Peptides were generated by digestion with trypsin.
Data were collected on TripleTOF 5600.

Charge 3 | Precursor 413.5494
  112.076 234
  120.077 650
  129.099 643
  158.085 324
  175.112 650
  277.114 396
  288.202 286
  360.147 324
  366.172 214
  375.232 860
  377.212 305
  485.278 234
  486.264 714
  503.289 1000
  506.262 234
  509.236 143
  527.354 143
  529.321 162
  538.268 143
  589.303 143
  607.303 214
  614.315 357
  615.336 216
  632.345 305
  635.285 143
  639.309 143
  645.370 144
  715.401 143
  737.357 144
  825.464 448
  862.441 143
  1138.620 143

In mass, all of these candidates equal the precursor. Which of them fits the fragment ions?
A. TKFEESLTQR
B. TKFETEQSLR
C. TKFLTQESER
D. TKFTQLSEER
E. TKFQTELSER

B
b and y ions matched to peaks: 3 for A, 8 for B, 2 for C, 2 for D and 2 for E.

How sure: firm
Explained peaks: 120.077 is imm(F), 277.114 is internal FE, 288.202 is y2, 375.232 is y3, 377.212 is b3, 485.278 is y4-H2O, 486.264 is y4-NH3, 503.289 is y4, 506.262 is b4, 589.303 is b5-H2O, 607.303 is b5, 614.315 is y5-H2O, 632.345 is y5, 862.441 is y7